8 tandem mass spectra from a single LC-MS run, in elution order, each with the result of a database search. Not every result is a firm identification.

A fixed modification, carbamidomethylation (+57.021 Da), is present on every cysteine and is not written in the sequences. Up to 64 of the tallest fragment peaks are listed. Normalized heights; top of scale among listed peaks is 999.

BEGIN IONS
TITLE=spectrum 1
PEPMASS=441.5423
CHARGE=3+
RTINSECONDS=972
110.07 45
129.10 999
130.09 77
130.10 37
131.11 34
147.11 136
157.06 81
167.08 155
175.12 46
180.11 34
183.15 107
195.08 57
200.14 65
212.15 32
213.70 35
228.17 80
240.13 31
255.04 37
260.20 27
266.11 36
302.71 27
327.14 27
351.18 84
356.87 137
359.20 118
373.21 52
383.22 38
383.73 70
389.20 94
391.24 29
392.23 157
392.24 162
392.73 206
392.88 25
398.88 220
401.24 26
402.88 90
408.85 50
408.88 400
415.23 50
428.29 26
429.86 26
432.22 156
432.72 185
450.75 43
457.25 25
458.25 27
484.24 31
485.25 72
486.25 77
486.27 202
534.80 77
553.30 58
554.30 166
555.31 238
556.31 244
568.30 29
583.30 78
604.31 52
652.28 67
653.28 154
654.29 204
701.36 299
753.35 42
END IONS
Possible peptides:
- SS[Phospho]PAAKPGSTPSR (0.75)
- S[Phospho]SPAAKPGSTPSR (0.20)
Interpreted peaks for the leading candidate: 175.12 y1 +R; 359.20 y3 +PS; 180.11 y3²⁺; 604.31 y6 +GST; 701.36 y7 +P; 351.18 y7²⁺; 415.23 y8²⁺ +K; 450.75 y9²⁺ +A; 486.27 y10²⁺ +A; 534.80 y11²⁺ +P; 356.87 y11³⁺; 255.04 b2 +SS[Phospho]; 157.06 b2-H3PO4; 408.88 prec-H3PO4³⁺; 240.13 internal-PAA

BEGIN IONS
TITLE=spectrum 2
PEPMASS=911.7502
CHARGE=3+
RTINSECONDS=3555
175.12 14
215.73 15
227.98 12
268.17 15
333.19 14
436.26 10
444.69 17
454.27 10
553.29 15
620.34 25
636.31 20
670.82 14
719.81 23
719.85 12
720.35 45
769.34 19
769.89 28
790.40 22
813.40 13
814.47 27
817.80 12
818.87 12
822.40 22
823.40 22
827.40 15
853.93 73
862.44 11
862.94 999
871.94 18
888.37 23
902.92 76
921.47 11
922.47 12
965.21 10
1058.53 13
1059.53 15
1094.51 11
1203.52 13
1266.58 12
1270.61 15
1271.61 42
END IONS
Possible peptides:
- TTTNETTWERPSSSPGIPAS[Phospho]PGSHR (0.60)
Interpreted peaks: 175.12 y1 +R; 553.29 y5; 888.37 y8 +PAS[Phospho]; 444.69 y8²⁺; 790.40 y8-H3PO4; 1203.52 b10-NH3

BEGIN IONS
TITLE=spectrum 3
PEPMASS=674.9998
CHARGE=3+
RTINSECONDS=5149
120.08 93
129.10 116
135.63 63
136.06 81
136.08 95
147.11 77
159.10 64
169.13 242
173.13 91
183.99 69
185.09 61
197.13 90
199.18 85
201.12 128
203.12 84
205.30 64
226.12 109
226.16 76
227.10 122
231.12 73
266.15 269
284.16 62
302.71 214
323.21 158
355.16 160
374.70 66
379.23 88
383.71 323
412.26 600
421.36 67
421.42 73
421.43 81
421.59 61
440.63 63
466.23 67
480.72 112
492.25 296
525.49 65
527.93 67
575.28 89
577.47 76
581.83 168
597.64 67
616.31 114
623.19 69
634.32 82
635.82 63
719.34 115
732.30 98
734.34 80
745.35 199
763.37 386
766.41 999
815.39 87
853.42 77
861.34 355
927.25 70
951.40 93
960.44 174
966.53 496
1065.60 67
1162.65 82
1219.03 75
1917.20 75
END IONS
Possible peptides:
- S[Phospho]TTPPPAEPVSLPQEPPKA (0.45)
- STT[Phospho]PPPAEPVSLPQEPPKA (0.35)
- ST[Phospho]TPPPAEPVSLPQEPPKA (0.10)
Interpreted peaks for the leading candidate: 412.26 y4; 766.41 y7 +PQE; 383.71 y7²⁺; 966.53 y9 +SL; 1065.60 y10 +V; 1162.65 y11 +P; 581.83 y11²⁺; 732.30 b7; 861.34 b8 +E; 201.12 y2-NH3; 374.70 y7-H2O²⁺; 466.23 b5-H3PO4; 634.32 b7-H3PO4; 763.37 b8-H3PO4; 169.13 internal-PV-CO; 197.13 internal-PV; 226.12 internal-PQ; 226.16 internal-PK; 227.10 internal-EP; 266.15 internal-PPA; 284.16 internal-PVS; 323.21 internal-PPK; 355.16 internal-PQE; 492.25 internal-PPPAE

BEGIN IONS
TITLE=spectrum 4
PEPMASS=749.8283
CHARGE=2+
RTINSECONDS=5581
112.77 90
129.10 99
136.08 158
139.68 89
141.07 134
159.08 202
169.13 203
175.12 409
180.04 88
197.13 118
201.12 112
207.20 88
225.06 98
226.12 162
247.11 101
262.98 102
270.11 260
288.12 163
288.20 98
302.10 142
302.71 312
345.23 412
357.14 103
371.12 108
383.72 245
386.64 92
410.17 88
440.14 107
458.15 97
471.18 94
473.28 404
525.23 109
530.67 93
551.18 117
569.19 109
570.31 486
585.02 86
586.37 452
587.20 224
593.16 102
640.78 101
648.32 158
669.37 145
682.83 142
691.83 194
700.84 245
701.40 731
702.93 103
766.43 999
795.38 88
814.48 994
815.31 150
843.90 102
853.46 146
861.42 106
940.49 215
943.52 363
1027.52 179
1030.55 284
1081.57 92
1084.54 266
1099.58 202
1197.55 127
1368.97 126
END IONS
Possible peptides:
- N[Deamidated]GES[Phospho]SELDLQGIR (0.90)
Interpreted peaks: 175.12 y1 +R; 288.20 y2 +I; 345.23 y3 +G; 473.28 y4 +Q; 586.37 y5 +L; 701.40 y6 +D; 814.48 y7 +L; 943.52 y8 +E; 1030.55 y9 +S; 1197.55 y10 +S[Phospho]; 302.10 b3 +N[Deamidated]GE; 1099.58 y10-H3PO4; 371.12 b4-H3PO4; 458.15 b5-H3PO4; 587.20 b6-H3PO4; 815.31 b8-H3PO4; 700.84 prec-H3PO4²⁺

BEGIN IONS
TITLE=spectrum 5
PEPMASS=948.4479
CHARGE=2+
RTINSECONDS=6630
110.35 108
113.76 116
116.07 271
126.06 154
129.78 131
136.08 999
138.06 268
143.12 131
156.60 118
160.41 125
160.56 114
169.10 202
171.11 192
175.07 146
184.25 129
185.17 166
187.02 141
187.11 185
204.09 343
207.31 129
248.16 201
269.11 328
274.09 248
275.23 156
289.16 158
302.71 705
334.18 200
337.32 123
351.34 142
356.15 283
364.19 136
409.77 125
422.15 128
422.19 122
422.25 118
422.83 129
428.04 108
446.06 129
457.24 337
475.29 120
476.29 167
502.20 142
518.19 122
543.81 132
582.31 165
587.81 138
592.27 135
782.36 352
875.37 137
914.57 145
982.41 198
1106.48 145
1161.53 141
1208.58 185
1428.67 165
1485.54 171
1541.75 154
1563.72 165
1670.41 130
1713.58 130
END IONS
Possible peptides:
- GLYPGSSKPS[Phospho]PIYISSY (0.55)
Interpreted peaks: 269.11 y2 +SY; 356.15 y3 +S; 1106.48 y9; 171.11 b2 +GL; 334.18 b3 +Y; 143.12 a2; 364.19 internal-YIS; 457.24 internal-PGSSK; 136.08 imm(Y)

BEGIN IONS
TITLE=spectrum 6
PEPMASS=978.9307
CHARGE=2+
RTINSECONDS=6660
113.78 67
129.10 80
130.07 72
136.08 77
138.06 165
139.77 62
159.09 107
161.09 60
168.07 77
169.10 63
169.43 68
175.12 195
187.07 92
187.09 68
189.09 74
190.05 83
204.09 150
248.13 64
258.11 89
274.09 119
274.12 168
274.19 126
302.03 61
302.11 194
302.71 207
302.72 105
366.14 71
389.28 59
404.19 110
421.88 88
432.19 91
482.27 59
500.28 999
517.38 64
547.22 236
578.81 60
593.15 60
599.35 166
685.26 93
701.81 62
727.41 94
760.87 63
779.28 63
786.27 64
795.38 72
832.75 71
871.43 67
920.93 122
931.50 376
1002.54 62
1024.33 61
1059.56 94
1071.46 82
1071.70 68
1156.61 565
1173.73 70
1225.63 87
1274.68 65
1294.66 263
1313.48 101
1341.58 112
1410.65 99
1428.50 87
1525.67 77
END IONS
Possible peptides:
- TSGWDSS[Phospho]PGAGFQVPEVR (0.95)
Interpreted peaks: 175.12 y1 +R; 274.19 y2 +V; 500.28 y4 +PE; 599.35 y5 +V; 727.41 y6 +Q; 931.50 y8 +GF; 1002.54 y9 +A; 1059.56 y10 +G; 1156.61 y11 +P; 578.81 y11²⁺; 1410.65 y13 +SS[Phospho]; 1525.67 y14 +D; 189.09 b2 +TS; 432.19 b4 +GW; 547.22 b5 +D; 482.27 y4-H2O; 1225.63 y12-H3PO4; 161.09 a2; 404.19 a4; 274.12 internal-WD-CO; 302.11 internal-WD; 159.09 imm(W)

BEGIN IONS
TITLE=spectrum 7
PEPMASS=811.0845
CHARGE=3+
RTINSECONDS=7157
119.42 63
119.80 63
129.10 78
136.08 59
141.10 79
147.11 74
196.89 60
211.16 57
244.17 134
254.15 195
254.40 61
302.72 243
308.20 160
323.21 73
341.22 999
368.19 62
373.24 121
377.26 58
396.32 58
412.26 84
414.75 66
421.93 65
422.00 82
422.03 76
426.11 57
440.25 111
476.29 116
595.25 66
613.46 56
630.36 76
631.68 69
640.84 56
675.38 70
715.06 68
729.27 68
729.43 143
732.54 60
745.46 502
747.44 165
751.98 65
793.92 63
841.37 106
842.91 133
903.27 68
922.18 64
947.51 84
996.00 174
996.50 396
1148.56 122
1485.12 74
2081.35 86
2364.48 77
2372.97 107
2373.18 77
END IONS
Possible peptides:
- ASLPAPPLPGVNSSSET[Phospho]PPPLPPK via the M+1 peak (0.60)
- ASLPAPPLPGVNSSS[Phospho]ETPPPLPPK via the M+1 peak (0.15)
- ASLPAPPLPGVNSS[Phospho]SETPPPLPPK via the M+1 peak (0.10)
- ASLPAPPLPGVNS[Phospho]SSETPPPLPPK via the M+1 peak (0.05)
Interpreted peaks for the leading candidate: 147.11 y1 +K; 244.17 y2 +P; 341.22 y3 +P; 745.46 y7; 373.24 y7²⁺; 996.00 y19²⁺; 440.25 b5; 747.44 b8 +PPL; 129.10 y1-H2O; 323.21 y3-H2O; 414.75 y8-H3PO4²⁺; 254.15 b3-H2O; 729.43 b8-H2O; 412.26 a5; 308.20 internal-PPL; 368.19 internal-PGVN; 476.29 internal-PAPPL; 996.50 y19²⁺ isotope

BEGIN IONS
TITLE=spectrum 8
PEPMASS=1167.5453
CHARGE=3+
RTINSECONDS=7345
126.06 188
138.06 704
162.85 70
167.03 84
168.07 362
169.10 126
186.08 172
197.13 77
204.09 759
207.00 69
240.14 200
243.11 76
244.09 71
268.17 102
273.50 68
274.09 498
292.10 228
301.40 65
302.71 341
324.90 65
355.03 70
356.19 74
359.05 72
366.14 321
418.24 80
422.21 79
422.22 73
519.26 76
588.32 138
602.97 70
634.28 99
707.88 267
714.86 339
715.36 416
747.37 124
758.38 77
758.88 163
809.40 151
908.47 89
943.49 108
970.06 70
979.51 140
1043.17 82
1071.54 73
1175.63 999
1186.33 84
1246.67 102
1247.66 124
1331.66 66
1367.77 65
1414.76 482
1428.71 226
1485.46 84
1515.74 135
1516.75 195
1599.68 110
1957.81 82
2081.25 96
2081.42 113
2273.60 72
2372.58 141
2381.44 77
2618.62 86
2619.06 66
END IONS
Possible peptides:
- AGNLYDISEDNS[Phospho]LQELDQPAAPVAVTSNASTTK via the M+1 peak (0.45)
- AGNLYDIS[Phospho]EDNSLQELDQPAAPVAVTSNASTTK via the M+1 peak (0.40)
Interpreted peaks for the leading candidate: 809.40 y8; 908.47 y9 +V; 979.51 y10 +A; 1175.63 y12 +PV; 588.32 y12²⁺; 1246.67 y13 +A; 1414.76 y15 +PA; 707.88 y15²⁺; 243.11 b3 +AGN; 356.19 b4 +L; 519.26 b5 +Y; 634.28 b6 +D; 747.37 b7 +I; 1957.81 b17; 240.14 internal-PAA; 268.17 internal-APV; 1247.66 y13 isotope

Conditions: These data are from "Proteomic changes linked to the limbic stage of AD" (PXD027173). The origin of the sample is Homo sapiens. Conditions of this sample: material: brain tissue, perirhinal cortex; clinical group: Alzheimer's disease (Braak stage III-IV); extract: Fe(III)-IMAC phosphopeptide enrichment. Cleavage enzyme: trypsin. Data were collected with HCD fragmentation on Q Exactive HF.